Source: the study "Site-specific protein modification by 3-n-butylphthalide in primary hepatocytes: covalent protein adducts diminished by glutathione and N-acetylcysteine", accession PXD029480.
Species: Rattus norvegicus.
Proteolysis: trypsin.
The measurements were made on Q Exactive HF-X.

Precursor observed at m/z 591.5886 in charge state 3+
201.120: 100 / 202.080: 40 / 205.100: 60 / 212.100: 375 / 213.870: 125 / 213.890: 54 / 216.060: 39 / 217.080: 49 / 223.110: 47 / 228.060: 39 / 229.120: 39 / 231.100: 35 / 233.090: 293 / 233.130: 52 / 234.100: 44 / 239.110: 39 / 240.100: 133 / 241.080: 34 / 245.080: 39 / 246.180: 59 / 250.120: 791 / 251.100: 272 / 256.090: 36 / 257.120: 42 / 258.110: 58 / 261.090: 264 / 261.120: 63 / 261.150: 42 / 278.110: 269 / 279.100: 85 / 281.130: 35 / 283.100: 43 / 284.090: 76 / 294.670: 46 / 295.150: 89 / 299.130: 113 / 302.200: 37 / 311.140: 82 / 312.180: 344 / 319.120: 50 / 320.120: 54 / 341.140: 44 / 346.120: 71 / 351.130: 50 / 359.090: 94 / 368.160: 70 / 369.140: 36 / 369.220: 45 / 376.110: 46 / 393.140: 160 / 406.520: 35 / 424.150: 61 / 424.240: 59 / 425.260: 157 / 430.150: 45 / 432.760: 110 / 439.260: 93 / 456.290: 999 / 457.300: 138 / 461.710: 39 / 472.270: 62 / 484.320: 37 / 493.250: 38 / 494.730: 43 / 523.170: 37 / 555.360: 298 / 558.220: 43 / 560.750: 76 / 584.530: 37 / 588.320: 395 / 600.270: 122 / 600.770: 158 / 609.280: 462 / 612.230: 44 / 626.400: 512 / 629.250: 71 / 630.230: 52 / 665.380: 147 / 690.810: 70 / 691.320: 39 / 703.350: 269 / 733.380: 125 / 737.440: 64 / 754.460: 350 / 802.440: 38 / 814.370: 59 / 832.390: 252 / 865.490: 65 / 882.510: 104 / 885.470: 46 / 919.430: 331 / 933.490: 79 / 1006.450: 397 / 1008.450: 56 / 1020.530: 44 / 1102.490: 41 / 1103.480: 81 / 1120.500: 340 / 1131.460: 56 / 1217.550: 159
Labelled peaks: y(2) at 312.180, y(3) at 425.260, y(4) at 588.320, y(4)++ at 294.670, y(5) at 703.350, y(6) at 832.390, y(7) at 919.430, y(8) at 1006.450, y(9) at 1120.500, y(9)++ at 560.750, y(10) at 1217.550, y(10)++ at 609.280, y(11)++ at 690.810, b(2) at 278.110, b(3) at 393.140, y(2)-NH3 at 295.150, y(6)-H2O at 814.370, y(8)-H2O++ at 494.730, y(9)-H2O at 1102.490, y(9)-NH3 at 1103.480, y(10)-H2O++ at 600.270, y(10)-NH3++ at 600.770, b(2)-NH3 at 261.090, b(3)-NH3 at 376.110, a(2) at 250.120, internal NS at 202.080, internal PN at 212.100, internal SE at 217.080, internal YP at 261.120, internal PNSSED at 630.230
Assignment: NYDYPNSSEDYIHR 99%
Mods: none; Molecular formula: C77H105N21O28; Monoisotopic mass: 1771.7438 Da; Precursor mass error: +0.1 ppm; Matched intensity: 47%; Bond coverage: 11 of 13; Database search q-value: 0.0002; From protein: Probable ATP-dependent RNA helicase DDX5 (Ddx5, A0A8I6G4Y3); Protein positions: 417-430; Neutral mass: 1771.744 Da; Peptide ends: one end was not made by the enzyme